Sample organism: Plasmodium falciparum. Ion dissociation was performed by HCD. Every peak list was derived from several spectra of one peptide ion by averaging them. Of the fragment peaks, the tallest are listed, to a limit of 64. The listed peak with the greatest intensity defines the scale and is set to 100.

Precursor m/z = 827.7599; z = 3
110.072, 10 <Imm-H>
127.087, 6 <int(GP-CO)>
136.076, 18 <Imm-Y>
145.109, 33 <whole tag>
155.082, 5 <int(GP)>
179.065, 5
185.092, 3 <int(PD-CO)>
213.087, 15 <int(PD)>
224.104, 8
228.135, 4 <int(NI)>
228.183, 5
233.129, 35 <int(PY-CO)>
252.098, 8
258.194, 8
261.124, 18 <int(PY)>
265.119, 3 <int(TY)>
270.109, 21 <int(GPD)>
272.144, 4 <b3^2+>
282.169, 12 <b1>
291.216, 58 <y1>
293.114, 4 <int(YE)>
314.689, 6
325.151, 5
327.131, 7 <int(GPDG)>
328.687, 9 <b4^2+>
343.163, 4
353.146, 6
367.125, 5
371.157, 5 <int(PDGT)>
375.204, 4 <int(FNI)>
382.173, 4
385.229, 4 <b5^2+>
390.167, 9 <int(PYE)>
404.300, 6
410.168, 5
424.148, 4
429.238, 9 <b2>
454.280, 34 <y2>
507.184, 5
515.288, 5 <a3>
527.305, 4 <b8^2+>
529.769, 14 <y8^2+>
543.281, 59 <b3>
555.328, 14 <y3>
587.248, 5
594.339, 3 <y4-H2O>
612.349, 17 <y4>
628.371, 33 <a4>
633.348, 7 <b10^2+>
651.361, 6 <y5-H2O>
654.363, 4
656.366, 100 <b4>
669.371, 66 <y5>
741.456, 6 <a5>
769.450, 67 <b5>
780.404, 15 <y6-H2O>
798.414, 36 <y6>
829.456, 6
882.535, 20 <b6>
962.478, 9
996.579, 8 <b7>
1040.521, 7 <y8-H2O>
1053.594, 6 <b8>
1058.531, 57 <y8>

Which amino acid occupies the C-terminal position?
Lysine, written K.

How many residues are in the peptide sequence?
Residue count: 20.

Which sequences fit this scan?
(+144.10)-HFNILINGPDGTPYEGGTYK(+144.10)
Chance of being right: 99%